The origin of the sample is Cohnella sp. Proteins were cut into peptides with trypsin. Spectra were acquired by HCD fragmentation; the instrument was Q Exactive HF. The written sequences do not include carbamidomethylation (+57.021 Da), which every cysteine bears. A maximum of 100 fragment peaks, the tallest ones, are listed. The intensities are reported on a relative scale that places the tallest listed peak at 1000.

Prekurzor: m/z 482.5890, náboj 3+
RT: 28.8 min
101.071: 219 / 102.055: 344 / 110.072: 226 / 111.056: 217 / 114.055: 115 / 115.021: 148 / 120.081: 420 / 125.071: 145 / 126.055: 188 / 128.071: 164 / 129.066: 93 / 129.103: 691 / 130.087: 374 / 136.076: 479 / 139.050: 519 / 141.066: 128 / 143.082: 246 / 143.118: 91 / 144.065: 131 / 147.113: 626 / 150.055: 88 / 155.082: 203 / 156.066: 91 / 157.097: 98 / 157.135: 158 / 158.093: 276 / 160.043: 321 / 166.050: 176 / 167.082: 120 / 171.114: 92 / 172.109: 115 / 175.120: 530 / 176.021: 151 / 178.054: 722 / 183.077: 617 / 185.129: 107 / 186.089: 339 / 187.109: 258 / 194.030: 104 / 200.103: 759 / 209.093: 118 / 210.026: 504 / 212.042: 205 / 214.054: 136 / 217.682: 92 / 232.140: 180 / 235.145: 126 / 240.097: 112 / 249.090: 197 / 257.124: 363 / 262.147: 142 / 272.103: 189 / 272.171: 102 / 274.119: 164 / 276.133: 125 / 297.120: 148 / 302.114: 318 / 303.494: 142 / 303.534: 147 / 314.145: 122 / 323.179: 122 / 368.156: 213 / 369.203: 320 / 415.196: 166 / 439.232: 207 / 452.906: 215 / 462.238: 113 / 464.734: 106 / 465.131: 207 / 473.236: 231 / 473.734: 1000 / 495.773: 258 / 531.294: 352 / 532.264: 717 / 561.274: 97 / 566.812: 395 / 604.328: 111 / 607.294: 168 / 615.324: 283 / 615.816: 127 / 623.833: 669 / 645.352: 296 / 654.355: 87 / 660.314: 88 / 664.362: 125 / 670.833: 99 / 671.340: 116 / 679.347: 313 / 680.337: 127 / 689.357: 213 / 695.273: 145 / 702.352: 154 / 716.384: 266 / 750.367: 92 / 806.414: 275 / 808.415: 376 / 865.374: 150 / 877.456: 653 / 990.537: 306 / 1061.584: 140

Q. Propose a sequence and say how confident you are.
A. {"AQNAALAGRPYADK": 0.99}

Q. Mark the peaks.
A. 101.071: immonium Q; 129.103: y1-H2O; 130.087: y1-NH3; 136.076: immonium Y; 147.113: y1; 172.109: a2; 183.077: b2-NH3; 200.103: b2; 257.124: internal-NAA; 297.120: b3-NH3; 314.145: b3; 368.156: b4-NH3; 439.232: y8 2+; 495.773: y9 2+; 531.294: y10 2+; 566.812: y11 2+; 615.324: y12-NH3 2+; 623.833: y12 2+; 679.347: b8-H2O; 680.337: b8-NH3; 806.414: y7; 877.456: y8; 990.537: y9; 1061.584: y10

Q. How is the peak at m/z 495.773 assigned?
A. The peak at m/z 495.773 is y9 2+: the last 9 residues (LAGRPYADK), charge 2+.

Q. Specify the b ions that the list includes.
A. b2 and b3.